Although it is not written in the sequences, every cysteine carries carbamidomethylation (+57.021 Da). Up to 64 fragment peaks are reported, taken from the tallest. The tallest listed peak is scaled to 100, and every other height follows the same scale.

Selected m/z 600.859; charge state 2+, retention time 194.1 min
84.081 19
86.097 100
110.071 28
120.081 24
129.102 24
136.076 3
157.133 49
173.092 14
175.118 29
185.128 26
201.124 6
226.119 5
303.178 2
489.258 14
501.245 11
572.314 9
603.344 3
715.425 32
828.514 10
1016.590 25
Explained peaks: 175.12 = y1 +R; 303.18 = y2 +Q; 489.26 = y3 +W; 715.43 = y5 +LL; 828.51 = y6 +L; 1016.59 = y8 +ST; 185.13 = b2 +AL; 157.13 = a2; 201.12 = internal-LS; 86.10 = imm(L/I)
Candidate: ALSTLLLWQR
Certainty: 50%
Other candidates: AISTLLLWQR - 50%
Observed mass: 1199.703 Da

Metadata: The sample analysed here came from Pseudomonas putida KT2440. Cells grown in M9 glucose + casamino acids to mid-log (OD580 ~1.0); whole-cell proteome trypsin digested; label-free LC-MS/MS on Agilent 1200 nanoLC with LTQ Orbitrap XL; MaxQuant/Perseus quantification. Recorded for this sample: strain: PaW85 (KT2440 isogenic); material: whole cells; genotype: truA deletion; medium: M9 glucose + casamino acids; time: mid-log phase. Peptides were generated by digestion with trypsin. Measured on LTQ Orbitrap XL.